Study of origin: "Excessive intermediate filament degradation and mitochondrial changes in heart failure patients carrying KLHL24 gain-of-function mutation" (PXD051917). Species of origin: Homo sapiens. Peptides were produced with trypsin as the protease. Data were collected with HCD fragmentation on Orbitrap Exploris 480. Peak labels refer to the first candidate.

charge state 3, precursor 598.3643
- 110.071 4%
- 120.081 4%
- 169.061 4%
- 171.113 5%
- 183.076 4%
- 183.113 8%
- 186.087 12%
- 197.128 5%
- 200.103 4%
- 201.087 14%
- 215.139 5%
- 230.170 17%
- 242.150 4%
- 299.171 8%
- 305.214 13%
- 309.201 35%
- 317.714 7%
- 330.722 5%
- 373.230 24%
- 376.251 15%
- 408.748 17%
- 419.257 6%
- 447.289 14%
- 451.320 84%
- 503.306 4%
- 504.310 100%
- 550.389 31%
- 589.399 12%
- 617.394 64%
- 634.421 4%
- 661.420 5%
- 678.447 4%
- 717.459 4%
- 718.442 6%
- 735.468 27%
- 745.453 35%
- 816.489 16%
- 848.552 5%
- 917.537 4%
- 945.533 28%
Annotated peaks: 451.320 [y1], 550.389 [y2], 678.447 [y3], 735.468 [y4], 848.552 [y5], 376.251 [b1], 447.289 [b2], 504.310 [b3], 617.394 [b4], 745.453 [b5], 816.489 [b6], 945.533 [b7], 661.420 [y3-NH3], 717.459 [y4-H2O], 718.442 [y4-NH3], 589.399 [a4], 917.537 [a7], 171.113 [internal-GL], 183.076 [internal-AE-H2O], 186.087 [internal-GQ], 200.103 [internal-QA], 201.087 [internal-AE], 242.150 [internal-LQ], 299.171 [internal-GLQ], 305.214 [cleaved tag]
Candidate sequences:
* [+304.2071]-AAGLQAEIGQVK[+304.2071] [99%]
Modifications: a TMTpro tag on the N-terminus and a TMTpro tag on K12 | Calculated monoisotopic mass: 1792.0704 Da | Error: +0.4 ppm | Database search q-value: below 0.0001 | Protein match: ELKS/Rab6-interacting/CAST family member 1 (ERC1, Q8IUD2) | Protein positions: 461-472 | Taxon: Homo sapiens | Residues whose order the peaks leave open: none